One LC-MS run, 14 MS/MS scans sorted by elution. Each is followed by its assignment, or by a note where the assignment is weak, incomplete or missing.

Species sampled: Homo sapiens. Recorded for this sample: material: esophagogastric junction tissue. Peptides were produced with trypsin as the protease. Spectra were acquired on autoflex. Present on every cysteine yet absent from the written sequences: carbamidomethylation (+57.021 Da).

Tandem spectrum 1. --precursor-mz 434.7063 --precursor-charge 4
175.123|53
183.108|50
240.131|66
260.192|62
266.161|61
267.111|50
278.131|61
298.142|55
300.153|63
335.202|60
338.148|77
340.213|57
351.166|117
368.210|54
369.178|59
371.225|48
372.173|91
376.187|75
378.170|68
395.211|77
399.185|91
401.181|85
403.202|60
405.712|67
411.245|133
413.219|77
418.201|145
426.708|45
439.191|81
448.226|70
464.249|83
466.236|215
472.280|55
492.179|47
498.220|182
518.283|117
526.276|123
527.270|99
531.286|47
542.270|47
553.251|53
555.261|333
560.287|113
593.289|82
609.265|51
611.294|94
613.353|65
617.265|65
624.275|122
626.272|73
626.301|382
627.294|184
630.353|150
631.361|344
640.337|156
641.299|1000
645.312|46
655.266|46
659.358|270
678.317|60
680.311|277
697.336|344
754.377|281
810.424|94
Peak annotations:
418.20: y3 +QDR
555.26: y4 +H
278.13: y4++
626.30: y5 +A
697.34: y6 +A
810.42: y7 +L
405.71: y7++
266.16: b2 +KH
395.21: b3 +E
466.24: b4 +A
401.18: y3-NH3
609.27: y5-NH3
680.31: y6-NH3
553.25: y10-H2O++
378.17: b3-NH3
448.23: b4-H2O
338.15: HEA internal
369.18: SD(-h2o)LA internal
Call: KHEAFESD(-h2o)LAAHQDR
P(correct): 30%
Lower-ranked matches: KHEAFES(-h2o)DLAAHQDR, probability 25%; KHEAFE(-h2o)SDLAAHQDR, probability 15%; KHE(-h2o)AFESDLAAHQDR, probability 15%
The site of the modification is ambiguous.

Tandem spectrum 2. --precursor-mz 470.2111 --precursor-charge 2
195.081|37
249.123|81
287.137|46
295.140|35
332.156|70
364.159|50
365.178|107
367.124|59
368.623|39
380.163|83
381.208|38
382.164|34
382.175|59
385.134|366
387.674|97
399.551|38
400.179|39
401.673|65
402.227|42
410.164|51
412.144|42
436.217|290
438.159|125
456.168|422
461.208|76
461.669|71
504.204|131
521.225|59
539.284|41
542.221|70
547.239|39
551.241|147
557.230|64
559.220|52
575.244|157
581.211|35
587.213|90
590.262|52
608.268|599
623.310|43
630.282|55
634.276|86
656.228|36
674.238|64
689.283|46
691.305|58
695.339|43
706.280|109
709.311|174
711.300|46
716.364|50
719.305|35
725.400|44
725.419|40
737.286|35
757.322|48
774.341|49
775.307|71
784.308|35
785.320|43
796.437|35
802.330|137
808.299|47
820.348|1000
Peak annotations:
365.18: y3 +MSK
436.22: y4 +A
551.24: y5 +D
608.27: y6 +G
709.31: y7 +T
332.16: b3 +FT(-h2o)T
504.20: b5 +GD
575.24: b6 +A
706.28: b7 +M
590.26: y6-H2O
691.31: y7-H2O
774.34: y8-H2O
387.67: y8-H2O++
557.23: b6-H2O
775.31: b8-H2O
461.21: parent-H2O++
Call: FT(-h2o)TGDAMSK
P(correct): 80%
Lower-ranked matches: FTT(-h2o)GDAMSK, probability 10%
The site of the modification is ambiguous.
Source protein: Coactosin-like protein (COTL1, Q14019)

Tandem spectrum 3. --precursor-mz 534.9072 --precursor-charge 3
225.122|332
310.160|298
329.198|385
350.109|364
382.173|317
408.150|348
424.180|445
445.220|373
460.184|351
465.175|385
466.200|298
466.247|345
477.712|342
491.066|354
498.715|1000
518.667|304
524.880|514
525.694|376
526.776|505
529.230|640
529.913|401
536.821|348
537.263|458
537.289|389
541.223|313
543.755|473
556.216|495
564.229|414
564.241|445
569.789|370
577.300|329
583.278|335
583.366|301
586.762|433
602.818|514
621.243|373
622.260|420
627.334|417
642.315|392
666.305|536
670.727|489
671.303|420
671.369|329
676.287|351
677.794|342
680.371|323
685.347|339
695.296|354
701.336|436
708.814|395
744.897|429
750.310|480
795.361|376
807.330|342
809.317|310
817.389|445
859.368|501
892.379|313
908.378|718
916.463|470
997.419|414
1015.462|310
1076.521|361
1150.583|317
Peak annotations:
329.20: y3 +PGR
466.25: y4 +H
498.72: y8++
564.24: y9++ +M
859.37: b8
529.23: parent-NH3+++
Call: YVAAAMHDYDHPGR
P(correct): 55%
Lower-ranked matches: something unlisted, probability 45%

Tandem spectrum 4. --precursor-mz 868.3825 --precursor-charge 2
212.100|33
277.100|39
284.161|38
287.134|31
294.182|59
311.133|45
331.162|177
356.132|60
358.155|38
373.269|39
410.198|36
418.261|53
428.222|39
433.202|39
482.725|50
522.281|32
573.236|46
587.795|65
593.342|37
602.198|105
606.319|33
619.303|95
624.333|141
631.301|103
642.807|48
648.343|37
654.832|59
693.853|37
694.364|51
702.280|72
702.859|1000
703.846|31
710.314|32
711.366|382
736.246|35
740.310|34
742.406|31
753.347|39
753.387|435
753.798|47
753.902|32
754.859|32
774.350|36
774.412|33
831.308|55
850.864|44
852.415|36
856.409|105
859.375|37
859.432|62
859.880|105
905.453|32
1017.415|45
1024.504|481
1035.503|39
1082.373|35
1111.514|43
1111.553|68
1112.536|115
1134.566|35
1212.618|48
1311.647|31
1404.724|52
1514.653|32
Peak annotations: nothing assigned
Call: unknown

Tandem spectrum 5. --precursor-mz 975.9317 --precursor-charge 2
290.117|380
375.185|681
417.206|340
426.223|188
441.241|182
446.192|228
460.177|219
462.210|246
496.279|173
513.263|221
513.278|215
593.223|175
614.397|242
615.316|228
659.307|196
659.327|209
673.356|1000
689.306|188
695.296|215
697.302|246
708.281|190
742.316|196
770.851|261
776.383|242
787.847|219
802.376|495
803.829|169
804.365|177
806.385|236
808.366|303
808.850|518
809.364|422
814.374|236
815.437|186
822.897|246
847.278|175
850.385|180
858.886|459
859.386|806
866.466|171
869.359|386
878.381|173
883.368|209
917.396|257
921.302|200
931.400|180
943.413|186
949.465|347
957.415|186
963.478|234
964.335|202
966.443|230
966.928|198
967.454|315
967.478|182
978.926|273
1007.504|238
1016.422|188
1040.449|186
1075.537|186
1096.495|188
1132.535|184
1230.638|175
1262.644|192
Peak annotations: nothing assigned
Call: unidentified

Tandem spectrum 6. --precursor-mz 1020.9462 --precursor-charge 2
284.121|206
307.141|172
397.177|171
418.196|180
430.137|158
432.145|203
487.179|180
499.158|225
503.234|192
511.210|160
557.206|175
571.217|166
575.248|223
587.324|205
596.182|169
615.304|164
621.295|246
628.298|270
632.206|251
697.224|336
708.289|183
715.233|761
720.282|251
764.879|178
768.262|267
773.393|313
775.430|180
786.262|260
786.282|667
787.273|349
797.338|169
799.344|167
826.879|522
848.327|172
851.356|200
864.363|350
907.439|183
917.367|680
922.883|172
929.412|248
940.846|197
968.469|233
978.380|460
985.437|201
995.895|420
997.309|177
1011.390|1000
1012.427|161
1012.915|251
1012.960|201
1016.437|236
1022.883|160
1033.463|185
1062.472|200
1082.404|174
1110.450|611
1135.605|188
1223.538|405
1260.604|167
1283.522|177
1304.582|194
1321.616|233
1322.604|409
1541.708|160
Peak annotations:
587.32: y5
773.39: y7 +DA
1321.62: y11
826.88: y14++ +PAY
720.28: b7
848.33: b8 +Q
1304.58: y11-NH3
1012.43: parent-NH3++
Call: GESDPAYQQYQ(deam)DAANNLR
P(correct): 20%
Lower-ranked matches: GESDPAYQQ(deam)YQDAANNLR, probability 15%; something unlisted, probability 65%
The site of the modification is ambiguous.

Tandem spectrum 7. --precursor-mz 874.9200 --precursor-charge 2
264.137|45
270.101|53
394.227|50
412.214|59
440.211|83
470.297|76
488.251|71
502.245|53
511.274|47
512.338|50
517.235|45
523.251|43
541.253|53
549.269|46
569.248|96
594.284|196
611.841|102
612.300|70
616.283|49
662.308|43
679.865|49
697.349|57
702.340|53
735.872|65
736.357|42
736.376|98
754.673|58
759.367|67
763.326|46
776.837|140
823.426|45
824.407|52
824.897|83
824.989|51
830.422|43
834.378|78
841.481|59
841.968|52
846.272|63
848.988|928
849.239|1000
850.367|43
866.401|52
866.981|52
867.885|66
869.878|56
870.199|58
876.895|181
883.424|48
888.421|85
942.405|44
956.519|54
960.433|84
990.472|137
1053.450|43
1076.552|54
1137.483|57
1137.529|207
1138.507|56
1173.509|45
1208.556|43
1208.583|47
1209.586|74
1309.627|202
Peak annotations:
990.47: y9
1137.53: y10 +F
1208.58: y11 +A
1309.63: y12 +T
440.21: b5
541.25: b6 +T
612.30: b7 +A
759.37: b8 +F
888.42: b9 +E
523.25: b6-H2O
594.28: b7-H2O
866.40: parent-NH3++
Call: GPDGLTAFEATDN(deam)QAIK
P(correct): 55%
Lower-ranked matches: GPDGLTAFEATDNQ(deam)AIK, probability 15%; something unlisted, probability 30%
The site of the modification is ambiguous.

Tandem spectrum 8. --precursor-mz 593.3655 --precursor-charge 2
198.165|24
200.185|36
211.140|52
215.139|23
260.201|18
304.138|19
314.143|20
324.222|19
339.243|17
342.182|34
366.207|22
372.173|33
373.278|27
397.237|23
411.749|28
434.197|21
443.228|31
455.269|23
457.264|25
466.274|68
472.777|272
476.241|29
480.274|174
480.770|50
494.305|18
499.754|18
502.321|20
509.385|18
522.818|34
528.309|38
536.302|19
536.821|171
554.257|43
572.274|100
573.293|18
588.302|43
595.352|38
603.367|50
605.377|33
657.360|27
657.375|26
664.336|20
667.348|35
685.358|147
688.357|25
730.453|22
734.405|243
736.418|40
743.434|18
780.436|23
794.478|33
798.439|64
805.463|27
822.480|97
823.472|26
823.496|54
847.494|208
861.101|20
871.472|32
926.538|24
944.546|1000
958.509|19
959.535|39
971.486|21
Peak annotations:
260.20: y2 +LK
373.28: y3 +L
502.32: y4 +E
603.37: y5 +T
734.41: y6 +M
847.49: y7 +L
944.55: y8 +P
472.78: y8++
536.82: y9++ +K
339.24: b3 +LKP
926.54: b8
528.31: y9-NH3++
342.18: PLM internal
443.23: PLMT internal
457.26: TELL internal
572.27: PLMTE internal
685.36: PLMTEL internal
Call: LKPLMTELLK
P(correct): 99%
Lower-ranked matches: -
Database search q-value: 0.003

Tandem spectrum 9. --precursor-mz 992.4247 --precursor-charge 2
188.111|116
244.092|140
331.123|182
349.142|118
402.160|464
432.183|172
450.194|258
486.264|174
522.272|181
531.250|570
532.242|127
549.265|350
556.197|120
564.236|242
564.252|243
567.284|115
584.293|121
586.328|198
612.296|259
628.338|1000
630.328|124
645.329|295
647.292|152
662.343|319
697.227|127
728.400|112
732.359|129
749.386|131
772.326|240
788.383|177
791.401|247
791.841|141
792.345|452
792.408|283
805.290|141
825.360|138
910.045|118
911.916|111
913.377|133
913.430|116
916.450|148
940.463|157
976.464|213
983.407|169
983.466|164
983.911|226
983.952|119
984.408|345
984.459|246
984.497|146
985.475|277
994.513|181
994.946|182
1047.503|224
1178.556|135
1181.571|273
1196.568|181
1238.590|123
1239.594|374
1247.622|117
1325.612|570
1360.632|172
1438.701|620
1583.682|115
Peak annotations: nothing assigned
Call: unknown

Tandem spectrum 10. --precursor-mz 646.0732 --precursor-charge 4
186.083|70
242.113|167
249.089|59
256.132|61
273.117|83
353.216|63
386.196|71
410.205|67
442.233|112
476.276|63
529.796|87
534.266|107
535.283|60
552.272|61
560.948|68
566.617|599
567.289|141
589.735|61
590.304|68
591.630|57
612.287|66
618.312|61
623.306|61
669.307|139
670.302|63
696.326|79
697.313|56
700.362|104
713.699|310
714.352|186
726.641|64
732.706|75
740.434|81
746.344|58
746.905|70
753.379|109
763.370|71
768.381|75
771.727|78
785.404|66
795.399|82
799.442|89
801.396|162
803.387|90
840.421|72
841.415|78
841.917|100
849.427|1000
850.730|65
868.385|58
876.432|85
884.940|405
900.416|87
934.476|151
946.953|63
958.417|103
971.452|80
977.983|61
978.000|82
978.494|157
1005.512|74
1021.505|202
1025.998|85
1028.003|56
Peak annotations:
740.43: y6
534.27: y13+++
849.43: y14++ +P
566.62: y14+++
884.94: y15++ +A
590.30: y15+++
934.48: y16++ +V
978.00: y17++ +S
1021.51: y18++ +S
713.70: y19+++ +P
732.71: y20+++ +G
273.12: b3 +SGQ
386.20: b4 +L
714.35: b8
977.98: b19++
840.42: y14-H2O++
876.43: y15-NH3++
696.33: b8-H2O
697.31: b8-NH3
795.40: b9-H2O
242.11: GPS internal
978.49: y17++ M+1
Call: SGQLGPSSVAPSFRPEDELEHLTK
P(correct): 90%
Lower-ranked matches: -
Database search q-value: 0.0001 | Source protein: Lipoma-preferred partner (LPP, Q93052)

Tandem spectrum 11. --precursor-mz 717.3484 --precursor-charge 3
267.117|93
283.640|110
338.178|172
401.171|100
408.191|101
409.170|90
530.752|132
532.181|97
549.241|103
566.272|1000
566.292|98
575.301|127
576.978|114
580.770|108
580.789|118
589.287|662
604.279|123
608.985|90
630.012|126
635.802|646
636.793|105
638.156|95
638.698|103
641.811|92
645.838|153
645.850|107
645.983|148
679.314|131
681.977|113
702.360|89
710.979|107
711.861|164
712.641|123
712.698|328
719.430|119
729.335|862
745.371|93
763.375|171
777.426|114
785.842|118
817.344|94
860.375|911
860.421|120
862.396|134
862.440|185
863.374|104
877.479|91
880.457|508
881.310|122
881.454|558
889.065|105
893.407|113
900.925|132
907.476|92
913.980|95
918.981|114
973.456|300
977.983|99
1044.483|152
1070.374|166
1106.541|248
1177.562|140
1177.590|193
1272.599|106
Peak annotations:
338.18: y2 +YR
566.27: y4 +PM
283.64: y4++
729.34: y5 +Y
860.38: y6 +M
973.46: y7 +L
1044.48: y8 +A
635.80: y10++ +PE
880.46: b9
1106.54: b11 +PE
1177.59: b12 +A
589.29: b12++
645.84: b13++ +L
549.24: y4-NH3
763.38: b8-H2O
862.44: b9-H2O
702.36: b14-H2O++
408.19: LMY internal
881.45: b9 M+1
Call: ALGLDHSSVPEALMYPMYR
P(correct): 90%
Lower-ranked matches: -
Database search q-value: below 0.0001 | Source protein: Matrix metalloproteinase-9 (MMP9, P14780)

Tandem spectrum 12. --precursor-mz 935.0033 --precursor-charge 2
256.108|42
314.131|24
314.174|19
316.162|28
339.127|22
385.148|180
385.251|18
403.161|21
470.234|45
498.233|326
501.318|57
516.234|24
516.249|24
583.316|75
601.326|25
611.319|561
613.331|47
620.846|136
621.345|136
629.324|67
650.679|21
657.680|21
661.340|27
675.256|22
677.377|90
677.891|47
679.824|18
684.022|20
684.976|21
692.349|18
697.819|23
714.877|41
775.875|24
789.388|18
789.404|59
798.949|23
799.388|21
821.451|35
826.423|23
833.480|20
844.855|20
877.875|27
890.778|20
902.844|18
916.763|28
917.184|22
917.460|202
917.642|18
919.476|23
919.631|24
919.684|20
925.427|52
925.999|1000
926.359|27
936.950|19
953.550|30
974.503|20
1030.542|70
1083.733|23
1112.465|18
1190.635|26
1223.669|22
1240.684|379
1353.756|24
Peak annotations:
501.32: y4
661.34: y5 +C
789.40: y6 +Q
917.46: y7 +Q
1030.54: y8 +L
1240.68: y10 +PL
620.85: y10++
1353.76: y11 +L
677.38: y11++
403.16: b3 +W(ox)AE
516.25: b4 +L
629.32: b5 +L
1223.67: y10-NH3
256.11: b2-H2O
385.15: b3-H2O
498.23: b4-H2O
611.32: b5-H2O
821.45: b7-H2O
1190.64: b10-H2O
926.00: parent-H2O++
621.35: y10++ M+1
Call: W(ox)AELLPLLQQCQVVR
P(correct): 70%
Lower-ranked matches: something unlisted, probability 30%

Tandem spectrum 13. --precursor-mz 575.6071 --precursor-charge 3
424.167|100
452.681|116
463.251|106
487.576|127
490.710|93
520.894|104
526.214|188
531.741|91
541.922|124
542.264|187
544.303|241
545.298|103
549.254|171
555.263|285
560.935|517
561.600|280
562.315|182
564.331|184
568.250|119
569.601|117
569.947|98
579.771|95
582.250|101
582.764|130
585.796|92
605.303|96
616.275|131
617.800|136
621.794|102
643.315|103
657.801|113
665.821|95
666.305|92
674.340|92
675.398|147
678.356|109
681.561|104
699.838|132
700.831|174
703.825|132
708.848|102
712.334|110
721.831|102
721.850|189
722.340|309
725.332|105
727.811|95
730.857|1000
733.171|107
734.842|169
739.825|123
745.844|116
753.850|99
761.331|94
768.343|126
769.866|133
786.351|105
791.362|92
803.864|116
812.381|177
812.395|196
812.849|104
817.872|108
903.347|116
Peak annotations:
463.25: y4
562.32: y5 +V
675.40: y6 +L
730.86: y12++
487.58: y12+++
812.40: y13++ +Y
903.35: b7
544.30: y5-H2O
545.30: y5-NH3
721.85: y12-H2O++
722.34: y12-NH3++
803.86: y13-NH3++
569.60: parent-H2O+++
569.95: parent-NH3+++
Call: TYNFLPEFLVSTQK plus a calcium ion in place of two protons (+37.947 Da), site not determined
P(correct): 40%
Lower-ranked matches: something unlisted, probability 60%

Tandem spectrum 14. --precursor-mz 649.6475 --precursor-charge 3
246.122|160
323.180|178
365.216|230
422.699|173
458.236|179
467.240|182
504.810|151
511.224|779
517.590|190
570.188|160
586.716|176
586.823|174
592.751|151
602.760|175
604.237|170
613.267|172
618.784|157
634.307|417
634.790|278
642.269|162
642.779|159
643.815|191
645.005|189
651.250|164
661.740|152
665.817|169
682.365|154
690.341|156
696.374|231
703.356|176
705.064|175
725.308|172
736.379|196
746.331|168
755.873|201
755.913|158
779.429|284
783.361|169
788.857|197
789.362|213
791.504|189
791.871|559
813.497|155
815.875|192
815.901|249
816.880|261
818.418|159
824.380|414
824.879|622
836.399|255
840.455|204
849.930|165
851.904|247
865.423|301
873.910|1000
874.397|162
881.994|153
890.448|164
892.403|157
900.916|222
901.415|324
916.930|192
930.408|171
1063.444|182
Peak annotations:
365.22: y3 +FAK
779.43: y7
788.86: y14++
824.38: y15++ +A
873.91: y16++ +V
815.88: y15-NH3++
789.36: y14++ M+1
824.88: y15++ M+1
Call: SLVASLAEPDFVVTDFAK plus a calcium ion in place of two protons (+37.947 Da), site not determined
P(correct): 25%
Lower-ranked matches: something unlisted, probability 75%